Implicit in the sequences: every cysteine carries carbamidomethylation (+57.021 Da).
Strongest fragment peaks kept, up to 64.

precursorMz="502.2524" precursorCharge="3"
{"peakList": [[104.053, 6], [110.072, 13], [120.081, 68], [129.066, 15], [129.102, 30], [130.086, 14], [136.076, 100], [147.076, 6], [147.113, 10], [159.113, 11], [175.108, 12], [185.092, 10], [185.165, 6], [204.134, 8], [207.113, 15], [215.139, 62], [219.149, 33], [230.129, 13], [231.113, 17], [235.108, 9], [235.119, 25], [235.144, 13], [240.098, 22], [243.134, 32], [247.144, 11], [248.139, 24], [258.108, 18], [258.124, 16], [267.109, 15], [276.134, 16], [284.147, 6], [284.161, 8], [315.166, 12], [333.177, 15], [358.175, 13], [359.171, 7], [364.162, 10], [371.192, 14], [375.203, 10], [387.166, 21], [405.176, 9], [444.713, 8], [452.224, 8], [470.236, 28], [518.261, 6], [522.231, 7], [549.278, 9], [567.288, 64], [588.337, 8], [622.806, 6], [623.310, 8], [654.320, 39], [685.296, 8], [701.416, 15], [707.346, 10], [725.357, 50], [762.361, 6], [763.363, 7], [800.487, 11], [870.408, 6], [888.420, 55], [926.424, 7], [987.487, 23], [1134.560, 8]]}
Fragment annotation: immonium H = 110.072, immonium F = 120.081, y1-H2O = 129.102, y1-NH3 = 130.086, immonium Y = 136.076, y1 = 147.113, internal SP = 185.092, y2 = 204.134, internal YA-CO = 207.113, a2 = 215.139, internal FV-CO = 219.149, internal YA = 235.108, internal PH = 235.119, internal EQ-H2O = 240.098, b2 = 243.134, internal FV = 247.144, internal QF-CO = 248.139, internal EQ = 258.108, internal HE = 267.109, internal QF = 276.134, y5++ = 284.147, y3-H2O = 315.166, y3 = 333.177, internal PHE = 364.162, b3 = 371.192, internal QFV = 375.203, internal EQF-H2O = 387.166, internal EQF = 405.176, y8++ = 444.713, y4-H2O = 452.224, y4 = 470.236, b4 = 518.261, y5-H2O = 549.278, y5 = 567.288, y11-H2O++ = 622.806, y11-H2O++ iso1 = 623.310, y6 = 654.320, y7-H2O = 707.346, y7 = 725.357, b6-NH3 = 763.363, y8-H2O = 870.408, y8 = 888.420, y9 = 987.487, y10 = 1134.560
Peptide: IEQFVYASPHEGK (high)
Modifications: none
Formula: C69H101N17O21
Explained intensity: 83%
Bond coverage: 11 of 12
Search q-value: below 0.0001
Precursor neutral mass: 1503.735 Da
Order not shown by the fragments: I1-E2

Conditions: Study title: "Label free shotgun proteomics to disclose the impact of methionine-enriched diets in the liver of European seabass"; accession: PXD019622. The origin of the sample is Dicentrarchus labrax. Sample details: material: liver; time: 85 days of feeding. The peptides come from proteins digested with trypsin. Spectrometer: Q Exactive.